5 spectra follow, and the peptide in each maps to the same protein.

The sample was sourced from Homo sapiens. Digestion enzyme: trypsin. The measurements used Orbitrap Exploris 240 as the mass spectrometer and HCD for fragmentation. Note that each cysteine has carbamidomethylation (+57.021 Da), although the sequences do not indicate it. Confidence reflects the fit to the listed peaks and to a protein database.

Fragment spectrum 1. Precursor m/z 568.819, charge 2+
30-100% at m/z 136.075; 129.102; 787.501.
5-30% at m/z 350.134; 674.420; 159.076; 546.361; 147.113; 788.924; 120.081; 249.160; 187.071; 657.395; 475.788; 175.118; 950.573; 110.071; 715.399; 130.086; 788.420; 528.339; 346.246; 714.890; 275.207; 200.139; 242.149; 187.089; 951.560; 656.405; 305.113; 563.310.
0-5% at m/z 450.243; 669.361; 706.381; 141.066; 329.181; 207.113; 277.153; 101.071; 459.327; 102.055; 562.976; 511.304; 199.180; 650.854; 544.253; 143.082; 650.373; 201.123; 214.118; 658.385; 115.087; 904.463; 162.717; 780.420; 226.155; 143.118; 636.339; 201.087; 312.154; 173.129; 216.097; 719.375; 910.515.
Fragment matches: {"147.113": "y1", "275.207": "y2", "346.246": "y3", "459.327": "y4", "546.361": "y5", "674.420": "y6", "787.501": "y7", "950.573": "y8", "475.788": "y8++", "511.304": "y9++", "187.071": "b2", "350.134": "b3", "129.102": "y1-H2O", "130.086": "y1-NH3", "656.405": "y6-H2O", "657.395": "y6-NH3", "159.076": "a2", "173.129": "int(SL-CO)", "200.139": "int(AK)", "201.123": "int(SL)", "216.097": "int(QS)", "242.149": "int(LQ)", "249.160": "int(YL-CO)", "277.153": "int(YL)", "329.181": "int(LQS)", "101.071": "Imm-Q", "136.075": "Imm-Y"}
Proposed peptide: DAYLQSLAKK
Confidence in the match: almost certain

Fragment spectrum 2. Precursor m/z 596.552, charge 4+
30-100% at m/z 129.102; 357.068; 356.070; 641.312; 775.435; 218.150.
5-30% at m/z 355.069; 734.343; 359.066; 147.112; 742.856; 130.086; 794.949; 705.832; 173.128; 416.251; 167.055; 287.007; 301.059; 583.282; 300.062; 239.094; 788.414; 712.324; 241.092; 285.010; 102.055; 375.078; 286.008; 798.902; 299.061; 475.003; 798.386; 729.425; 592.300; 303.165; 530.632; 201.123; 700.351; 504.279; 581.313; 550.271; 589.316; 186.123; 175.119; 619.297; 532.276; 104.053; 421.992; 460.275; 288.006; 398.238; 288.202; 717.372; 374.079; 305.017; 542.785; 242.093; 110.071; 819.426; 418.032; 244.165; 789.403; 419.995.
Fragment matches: {"147.112": "y1", "218.150": "y2", "460.275": "y4", "589.316": "y5", "717.372": "y6", "788.414": "y7", "583.282": "b5", "712.324": "b6", "641.312": "b11++", "705.832": "b12++", "734.343": "b13++", "798.386": "b14++", "129.102": "y1-H2O", "130.086": "y1-NH3", "201.123": "y2-NH3", "700.351": "y6-NH3", "542.785": "y10-H2O++", "102.055": "Imm-E"}
Proposed peptide: [Gln->pyro-Glu]-QSRLDELRGQDEGKAQELEAK
Confidence in the match: almost certain

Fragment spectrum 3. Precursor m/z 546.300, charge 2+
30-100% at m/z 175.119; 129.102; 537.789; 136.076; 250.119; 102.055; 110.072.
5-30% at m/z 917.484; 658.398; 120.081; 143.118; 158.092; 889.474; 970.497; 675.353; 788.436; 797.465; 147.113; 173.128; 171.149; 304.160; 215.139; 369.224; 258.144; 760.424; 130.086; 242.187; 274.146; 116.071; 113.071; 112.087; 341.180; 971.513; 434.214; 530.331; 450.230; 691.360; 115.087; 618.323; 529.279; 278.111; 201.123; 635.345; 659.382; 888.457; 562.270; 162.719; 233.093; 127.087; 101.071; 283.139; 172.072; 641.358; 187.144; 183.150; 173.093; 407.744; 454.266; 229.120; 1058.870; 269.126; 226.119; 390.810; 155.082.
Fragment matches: {"175.119": "y1", "304.160": "y2", "530.331": "y4", "658.398": "y5", "407.744": "y6++", "278.111": "b2", "434.214": "b3", "562.270": "b4", "675.353": "b5", "788.436": "b6", "917.484": "b7", "158.092": "y1-NH3", "641.358": "y5-NH3", "797.465": "y6-NH3", "250.119": "a2", "537.789": "precursor-NH3++", "101.071": "Imm-Q", "102.055": "Imm-E", "112.087": "Imm-R-NH3", "136.076": "Imm-Y"}
Proposed peptide: NYRQLLER
Confidence in the match: almost certain

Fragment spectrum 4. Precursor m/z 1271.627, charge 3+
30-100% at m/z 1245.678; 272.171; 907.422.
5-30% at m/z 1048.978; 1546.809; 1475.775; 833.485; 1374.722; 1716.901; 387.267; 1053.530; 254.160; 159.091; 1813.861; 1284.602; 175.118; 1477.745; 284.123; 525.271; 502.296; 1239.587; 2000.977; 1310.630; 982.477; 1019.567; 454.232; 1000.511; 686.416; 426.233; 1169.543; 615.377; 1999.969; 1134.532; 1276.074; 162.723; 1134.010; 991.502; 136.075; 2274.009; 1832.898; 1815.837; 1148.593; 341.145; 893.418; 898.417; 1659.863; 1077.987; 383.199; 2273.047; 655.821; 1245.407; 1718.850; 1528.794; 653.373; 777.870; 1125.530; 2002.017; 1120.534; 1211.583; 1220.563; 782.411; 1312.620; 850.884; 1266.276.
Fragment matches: {"175.118": "y1", "387.267": "y3", "502.296": "y4", "615.377": "y5", "686.416": "y6", "833.485": "y7", "1019.567": "y9", "1245.678": "y11", "1374.722": "y12", "1475.775": "y13", "1546.809": "y14", "1659.863": "y15", "1716.901": "y16", "1000.511": "y19++", "254.160": "b2", "383.199": "b3", "454.232": "b4", "525.271": "b5", "653.373": "b6", "782.411": "b7", "982.477": "b9", "1053.530": "b10", "1239.587": "b11", "1310.630": "b12", "655.821": "b12++", "1813.861": "b18", "907.422": "b18++", "1048.978": "b21++", "1134.010": "b23++", "1169.543": "b24++", "1284.602": "b26++", "1528.794": "y14-H2O", "991.502": "y19-H2O++", "777.870": "b15-NH3++", "898.417": "b18-H2O++", "1125.530": "b23-NH3++", "1211.583": "b25-NH3++", "1276.074": "b26-NH3++", "284.123": "int(PAD)", "341.145": "int(PADG)", "159.091": "Imm-W"}
Proposed peptide: RPEAAKEEAAWASSSAGNPADGLATEPESVFALDVLR
Confidence in the match: almost certain

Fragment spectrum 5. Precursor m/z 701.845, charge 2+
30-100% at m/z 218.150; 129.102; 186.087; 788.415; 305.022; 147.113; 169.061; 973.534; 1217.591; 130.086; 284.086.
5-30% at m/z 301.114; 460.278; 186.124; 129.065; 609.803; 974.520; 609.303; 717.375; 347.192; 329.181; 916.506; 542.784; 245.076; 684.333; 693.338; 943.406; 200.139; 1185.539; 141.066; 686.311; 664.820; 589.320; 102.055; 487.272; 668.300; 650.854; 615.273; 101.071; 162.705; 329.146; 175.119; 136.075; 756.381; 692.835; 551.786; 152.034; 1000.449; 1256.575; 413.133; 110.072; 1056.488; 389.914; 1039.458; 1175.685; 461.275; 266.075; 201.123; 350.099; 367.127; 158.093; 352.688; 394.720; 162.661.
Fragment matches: {"147.113": "y1", "218.150": "y2", "347.192": "y3", "460.278": "y4", "589.320": "y5", "717.375": "y6", "788.415": "y7", "916.506": "y8", "973.534": "y9", "487.272": "y9++", "551.786": "y10++", "1217.591": "y11", "609.303": "y11++", "186.087": "b2", "301.114": "b3", "615.273": "b6", "686.311": "b7", "943.406": "b9", "1056.488": "b10", "1185.539": "b11", "1256.575": "b12", "129.102": "y1-H2O", "130.086": "y1-NH3", "200.139": "y2-H2O", "201.123": "y2-NH3", "329.181": "y3-H2O", "542.784": "y10-H2O++", "664.820": "y12-NH3++", "169.061": "b2-NH3", "284.086": "b3-NH3", "413.133": "b4-NH3", "668.300": "b7-H2O", "1039.458": "b10-NH3", "158.093": "a2", "692.835": "precursor-H2O++", "693.338": "precursor-NH3++", "186.124": "int(GK)", "245.076": "int(DE)", "329.146": "int(AQE)", "101.071": "Imm-Q", "102.055": "Imm-E", "609.803": "y11++ M+1"}
Proposed peptide: GQDEGKAQELEAK
Confidence in the match: almost certain

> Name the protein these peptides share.
Surfeit locus protein 6 (SURF6, O75683).

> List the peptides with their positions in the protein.
DAYLQSLAKK (8-17), RPEAAKEEAAWASSSAGNPADGLATEPESVFALDVLR (82-118), NYRQLLER (235-242), QSRLDELRGQDEGKAQELEAK (247-267), GQDEGKAQELEAK (255-267).

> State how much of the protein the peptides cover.
76 of 361 residues (21%).